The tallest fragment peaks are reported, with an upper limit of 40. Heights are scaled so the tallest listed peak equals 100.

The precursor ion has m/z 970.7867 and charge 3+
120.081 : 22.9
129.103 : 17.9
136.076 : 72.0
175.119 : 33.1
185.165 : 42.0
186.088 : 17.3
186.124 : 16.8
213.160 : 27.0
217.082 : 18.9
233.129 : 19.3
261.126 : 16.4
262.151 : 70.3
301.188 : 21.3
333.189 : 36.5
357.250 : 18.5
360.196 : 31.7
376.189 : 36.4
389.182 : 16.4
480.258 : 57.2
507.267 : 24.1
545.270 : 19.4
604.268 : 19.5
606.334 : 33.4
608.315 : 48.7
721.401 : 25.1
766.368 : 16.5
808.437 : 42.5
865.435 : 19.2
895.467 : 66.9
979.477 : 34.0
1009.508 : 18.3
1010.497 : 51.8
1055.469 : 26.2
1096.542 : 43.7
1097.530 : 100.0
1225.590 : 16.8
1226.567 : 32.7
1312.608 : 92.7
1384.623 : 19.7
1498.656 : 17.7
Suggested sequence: VLM[+31.9898]FVC[+57.0215]VNPASYNASESNSSLQFASR - probable, 90%
Formula: C124H192N34O43S2
Calculated mass: 2909.3324 Da
Explained intensity: 58%
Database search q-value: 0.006
Source protein: Kinesin-like protein (Tb10.61.1750, Q388B7)
Residues: 782-807
Species: Trypanosoma brucei
Residues the ladder does not order: V1-L2, F4-A14
Peak identities: 120.081 is F immonium, 136.076 is Y immonium, 175.119 is y1, 185.165 is a2, 186.088 is NA internal, 213.160 is b2, 217.082 is SE internal, 262.151 is y2, 333.189 is y3, 376.189 is b3, 480.258 is y4, 608.315 is y5, 721.401 is y6, 808.437 is y7, 895.467 is y8, 1009.508 is y9, 1096.542 is y10, 1225.590 is y11, 1312.608 is y12

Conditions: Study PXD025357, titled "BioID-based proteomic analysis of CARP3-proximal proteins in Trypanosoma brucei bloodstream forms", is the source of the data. Species: Trypanosoma brucei. Experimental condition: material: cells; time: bloodstream form. Peptides were generated by digestion with trypsin. Acquisition instrument: Q Exactive. Fragment m/z values are singly charged equivalents where a charge could be assigned, and as recorded otherwise.